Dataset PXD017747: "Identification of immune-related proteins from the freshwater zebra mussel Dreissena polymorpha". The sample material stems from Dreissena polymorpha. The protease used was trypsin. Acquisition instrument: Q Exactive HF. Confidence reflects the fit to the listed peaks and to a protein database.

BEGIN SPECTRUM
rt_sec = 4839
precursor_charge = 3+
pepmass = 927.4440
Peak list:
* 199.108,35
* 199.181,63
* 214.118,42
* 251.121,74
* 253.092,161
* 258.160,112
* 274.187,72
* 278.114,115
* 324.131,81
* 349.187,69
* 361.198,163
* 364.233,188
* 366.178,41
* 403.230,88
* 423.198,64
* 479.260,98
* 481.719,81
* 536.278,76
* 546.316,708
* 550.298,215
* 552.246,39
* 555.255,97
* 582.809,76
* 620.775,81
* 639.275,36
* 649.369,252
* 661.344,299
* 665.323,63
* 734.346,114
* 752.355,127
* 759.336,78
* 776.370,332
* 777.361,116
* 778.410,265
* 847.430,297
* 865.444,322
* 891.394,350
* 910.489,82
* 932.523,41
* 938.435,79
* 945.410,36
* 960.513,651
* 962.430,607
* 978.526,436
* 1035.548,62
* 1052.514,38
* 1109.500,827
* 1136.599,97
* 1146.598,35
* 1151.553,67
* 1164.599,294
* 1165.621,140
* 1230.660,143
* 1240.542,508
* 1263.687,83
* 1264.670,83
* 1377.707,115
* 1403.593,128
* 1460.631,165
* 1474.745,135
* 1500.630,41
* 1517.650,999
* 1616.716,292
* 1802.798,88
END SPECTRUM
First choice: ILHDAVESLWVGGYMFADDDGKWR
Certainty: 99%
Mods: none; Calculated monoisotopic mass: 2779.3064 Da; Matched intensity: 83%; Bonds covered: 19 of 23; Source protein: C-type lectin domain-containing protein (DPMN_120868, A0A9D4GPR0); Taxon: Dreissena polymorpha; Measured neutral mass: 2779.310 Da
Ions assigned:
m/z 361.198: y2+
m/z 546.316: y4+
m/z 661.344: y5+
m/z 776.370: y6+
m/z 891.394: y7+
m/z 962.430: y8+
m/z 481.719: y8++
m/z 1109.500: y9+
m/z 555.255: y9++
m/z 1240.542: y10+
m/z 620.775: y10++
m/z 1403.593: y11+
m/z 1460.631: y12+
m/z 1517.650: y13+
m/z 759.336: y13++
m/z 1616.716: y14+
m/z 1802.798: y15+
m/z 364.233: b3+
m/z 479.260: b4+
m/z 550.298: b5+
m/z 649.369: b6+
m/z 778.410: b7+
m/z 865.444: b8+
m/z 978.526: b9+
m/z 1164.599: b10+
m/z 582.809: b10++
m/z 1263.687: b11+
m/z 1377.707: b13+
m/z 945.410: y8-NH3+
m/z 1500.630: y13-NH3+
m/z 847.430: b8-H2O+
m/z 960.513: b9-H2O+
m/z 1146.598: b10-H2O+
m/z 199.181: a2+
m/z 214.118: VGG internal
m/z 253.092: HD internal
m/z 278.114: GGY internal
m/z 324.131: HDA internal
m/z 366.178: LHD internal
m/z 423.198: HDAV internal